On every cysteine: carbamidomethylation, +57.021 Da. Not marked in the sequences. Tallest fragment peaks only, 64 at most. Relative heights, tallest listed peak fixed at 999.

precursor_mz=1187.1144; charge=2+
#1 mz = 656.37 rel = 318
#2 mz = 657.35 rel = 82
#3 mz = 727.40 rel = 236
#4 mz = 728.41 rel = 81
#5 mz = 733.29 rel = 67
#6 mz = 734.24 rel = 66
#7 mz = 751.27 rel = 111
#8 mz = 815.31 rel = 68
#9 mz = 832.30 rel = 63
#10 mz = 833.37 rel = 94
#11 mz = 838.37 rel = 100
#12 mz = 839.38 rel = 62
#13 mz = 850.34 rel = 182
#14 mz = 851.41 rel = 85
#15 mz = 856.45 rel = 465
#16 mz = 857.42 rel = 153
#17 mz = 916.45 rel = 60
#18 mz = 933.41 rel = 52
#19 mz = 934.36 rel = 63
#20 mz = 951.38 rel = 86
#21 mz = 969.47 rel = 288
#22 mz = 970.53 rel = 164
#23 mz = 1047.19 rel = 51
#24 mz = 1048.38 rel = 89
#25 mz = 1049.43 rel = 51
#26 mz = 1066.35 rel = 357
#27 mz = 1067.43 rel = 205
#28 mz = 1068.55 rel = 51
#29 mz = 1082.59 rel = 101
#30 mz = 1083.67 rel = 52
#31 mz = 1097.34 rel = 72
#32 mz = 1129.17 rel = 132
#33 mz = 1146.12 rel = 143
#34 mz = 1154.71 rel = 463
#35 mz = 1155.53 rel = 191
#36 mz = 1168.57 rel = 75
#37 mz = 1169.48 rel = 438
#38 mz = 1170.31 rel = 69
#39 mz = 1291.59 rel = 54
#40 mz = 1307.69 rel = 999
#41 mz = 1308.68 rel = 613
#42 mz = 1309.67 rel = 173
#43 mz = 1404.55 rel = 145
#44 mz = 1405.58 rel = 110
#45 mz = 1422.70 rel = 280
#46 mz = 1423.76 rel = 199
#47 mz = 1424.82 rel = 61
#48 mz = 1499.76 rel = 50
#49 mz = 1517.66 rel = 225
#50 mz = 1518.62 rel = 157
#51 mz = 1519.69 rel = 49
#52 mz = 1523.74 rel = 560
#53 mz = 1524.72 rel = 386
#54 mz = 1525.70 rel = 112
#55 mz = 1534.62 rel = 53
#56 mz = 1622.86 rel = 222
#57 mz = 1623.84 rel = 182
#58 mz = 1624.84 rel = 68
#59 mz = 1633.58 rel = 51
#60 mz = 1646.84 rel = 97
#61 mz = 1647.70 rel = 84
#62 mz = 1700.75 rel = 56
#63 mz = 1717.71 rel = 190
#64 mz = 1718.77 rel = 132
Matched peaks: 656.37: y6 | 657.35: y6 M+1 | 727.40: y7 | 728.41: y7 M+1 | 733.29: b7-H2O | 751.27: b7 | 832.30: b8-H2O | 833.37: b8-NH3 | 838.37: y8-H2O | 850.34: b8 | 851.41: b8 M+1 | 856.45: y8 | 857.42: y8 M+1 | 933.41: b9-H2O | 934.36: b9-NH3 | 951.38: b9 | 969.47: y9 | 970.53: y9 M+1 | 1048.38: b10-H2O | 1066.35: b10 | 1067.43: b10 M+1 | 1082.59: y10 | 1083.67: y10 M+1 | 1291.59: b12 | 1307.69: y12 | 1308.68: y12 M+1 | 1404.55: b13 | 1405.58: b13 M+1 | 1422.70: y13 | 1423.76: y13 M+1 | 1499.76: b14-H2O | 1517.66: b14 | 1518.62: b14 M+1 | 1523.74: y14 | 1524.72: y14 M+1 | 1622.86: y15 | 1623.84: y15 M+1 | 1646.84: b15 | 1647.70: b15 M+1 | 1700.75: b16-NH3 | 1717.71: b16 | 1718.77: b16 M+1
Assignment: NLESSGYVTDPQLIEAPIDALK
Estimated probability: 0.90
Not ruled out: -
PTMs: none; Elemental formula: C105H169N25O37; Calculated monoisotopic mass: 2372.2111 Da; Precursor error: +1.3 ppm; Share of listed intensity explained: 76%; Backbone bonds with an ion: 9 of 21; Measured neutral mass: 2372.214 Da

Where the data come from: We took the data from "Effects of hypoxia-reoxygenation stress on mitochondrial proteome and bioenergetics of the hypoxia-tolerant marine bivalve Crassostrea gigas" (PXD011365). Organism(s): Magallana gigas. Sample conditions: material: gill mitochondria; extract: phosphoprotein-enriched mitochondrial proteins. Digestion: trypsin. Fragment m/z values are accurate only to about 0.5.